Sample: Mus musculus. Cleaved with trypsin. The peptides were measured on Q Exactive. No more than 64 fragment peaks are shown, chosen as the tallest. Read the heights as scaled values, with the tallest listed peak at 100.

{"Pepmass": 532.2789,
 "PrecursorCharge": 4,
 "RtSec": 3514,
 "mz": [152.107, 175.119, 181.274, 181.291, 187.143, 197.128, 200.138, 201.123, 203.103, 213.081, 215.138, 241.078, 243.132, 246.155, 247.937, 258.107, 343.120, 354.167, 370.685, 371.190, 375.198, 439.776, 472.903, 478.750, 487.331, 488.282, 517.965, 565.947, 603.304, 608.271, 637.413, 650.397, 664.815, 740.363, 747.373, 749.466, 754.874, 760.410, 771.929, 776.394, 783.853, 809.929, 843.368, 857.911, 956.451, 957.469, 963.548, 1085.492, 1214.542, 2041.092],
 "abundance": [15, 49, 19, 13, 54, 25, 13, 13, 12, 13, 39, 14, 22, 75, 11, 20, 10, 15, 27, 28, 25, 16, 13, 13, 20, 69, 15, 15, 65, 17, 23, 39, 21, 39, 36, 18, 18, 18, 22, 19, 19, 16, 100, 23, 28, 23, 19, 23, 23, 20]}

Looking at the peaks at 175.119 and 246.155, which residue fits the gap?
For a gap of 71.036, the match is alanine (A), with residue mass 71.037.

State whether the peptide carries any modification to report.
None.

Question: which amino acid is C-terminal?
R, that is, arginine.

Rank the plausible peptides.
LTAKKQELEEICHDLEAR, confident

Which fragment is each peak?
y1+ 175.119
a2+ 187.143
b2-H2O+ 197.128
int AK 200.138
b2+ 215.138
int EL 243.132
y2+ 246.155
int QE 258.107
y6++ 370.685
int QEL 371.190
y3+ 375.198
y4+ 488.282
y5+ 603.304
y6+ 740.363
y13-H2O++ 783.853
y7+ 843.368
y8+ 956.451
y9+ 1085.492
y10+ 1214.542